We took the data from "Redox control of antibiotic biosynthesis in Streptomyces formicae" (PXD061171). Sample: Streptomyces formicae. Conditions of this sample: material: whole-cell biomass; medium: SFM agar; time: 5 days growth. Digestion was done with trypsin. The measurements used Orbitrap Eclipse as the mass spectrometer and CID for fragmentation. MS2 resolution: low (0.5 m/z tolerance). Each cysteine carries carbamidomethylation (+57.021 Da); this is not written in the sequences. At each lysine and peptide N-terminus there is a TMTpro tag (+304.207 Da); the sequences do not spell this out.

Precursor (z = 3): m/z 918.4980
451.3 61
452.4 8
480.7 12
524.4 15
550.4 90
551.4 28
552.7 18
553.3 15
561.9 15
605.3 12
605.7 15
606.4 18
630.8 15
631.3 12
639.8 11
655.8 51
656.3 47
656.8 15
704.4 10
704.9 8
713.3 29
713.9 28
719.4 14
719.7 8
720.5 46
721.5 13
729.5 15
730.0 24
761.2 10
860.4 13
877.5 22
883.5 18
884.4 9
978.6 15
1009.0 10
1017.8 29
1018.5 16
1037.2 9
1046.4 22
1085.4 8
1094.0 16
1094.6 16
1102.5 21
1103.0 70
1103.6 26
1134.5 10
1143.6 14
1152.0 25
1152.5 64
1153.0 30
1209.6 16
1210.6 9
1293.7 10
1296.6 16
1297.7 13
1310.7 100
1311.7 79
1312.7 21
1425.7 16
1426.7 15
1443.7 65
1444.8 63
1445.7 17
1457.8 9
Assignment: TTVLGTTSGSSFPTNDYGIVK
Confidence: 0.99
Modifications: only the fixed ones
Precursor error: -2.1 ppm
Matched intensity: 65%
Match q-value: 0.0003
From protein: Serine protease (KY5_1625c, A0A291Q580)
Protein positions: 163-183
Annotation: 451.3 [y1]; 452.4 [y1 iso1]; 550.4 [y2]; 551.4 [y2 iso1]; 605.3 [b10^2]; 606.4 [b3]; 655.8 [y9^2]; 713.3 [b12-18^2]; 719.4 [b4]; 720.5 [y4]; 721.5 [y4 iso1]; 729.5 [y10^2]; 877.5 [b6]; 883.5 [y5]; 884.4 [y5 iso1]; 978.6 [b7]; 1018.5 [y17^2]; 1094.6 [y7-18 or a9]; 1103.0 [b19^2]; 1152.5 [b20^2]; 1209.6 [b10]; 1210.6 [b10 iso1]; 1293.7 [y9-17]; 1296.6 [b11]; 1297.7 [b11 iso1]; 1310.7 [y9]; 1311.7 [y9 iso1]; 1425.7 [b12-18]; 1426.7 [b12-18 iso1]; 1443.7 [b12]; 1444.8 [b12 iso1]; 1457.8 [y10]